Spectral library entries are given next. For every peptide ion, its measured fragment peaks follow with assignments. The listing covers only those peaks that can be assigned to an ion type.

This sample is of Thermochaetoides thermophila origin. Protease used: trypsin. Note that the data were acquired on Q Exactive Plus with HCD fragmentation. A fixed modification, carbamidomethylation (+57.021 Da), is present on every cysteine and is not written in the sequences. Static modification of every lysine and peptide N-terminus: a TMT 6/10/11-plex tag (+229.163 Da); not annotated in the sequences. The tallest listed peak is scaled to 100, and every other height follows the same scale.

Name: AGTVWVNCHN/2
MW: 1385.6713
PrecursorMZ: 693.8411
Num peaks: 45
110.071 67 immonium H
133.043 12 immonium C(cam)
159.091 13 immonium W
214.118 4 internal VN
230.170 22 intact tag
252.108 8 y2-H2O
253.092 8 y2-NH3
270.101 6 internal CH-CO
270.119 46 y2
273.211 4 a1
275.080 3 internal NC
286.154 2 internal VW
298.096 16 internal CH
301.206 8 b1
358.228 4 b2
374.147 2 internal VNC
400.196 2 internal WVN
412.138 7 y3-H2O
413.120 7 y3-NH3
430.149 18 y3
431.281 4 a3
459.275 25 b3
527.165 9 y4-NH3
530.349 14 a4
540.334 5 b4-H2O
544.192 16 y4
558.343 77 b4
626.233 3 y5-NH3
627.813 5 b9²⁺
628.312 6 b9²⁺ 13C
643.260 7 y5
684.829 5 precursor-H2O²⁺
685.329 19 precursor-NH3²⁺
716.428 18 a5
744.423 100 b5
812.316 3 y6-NH3
815.495 10 a6
829.339 6 y6
843.491 58 b6
929.538 6 a7
957.533 53 b7
1086.474 3 y9
1089.569 22 a8
1100.531 2 b8-NH3
1117.564 29 b8
Chance of being right: 99%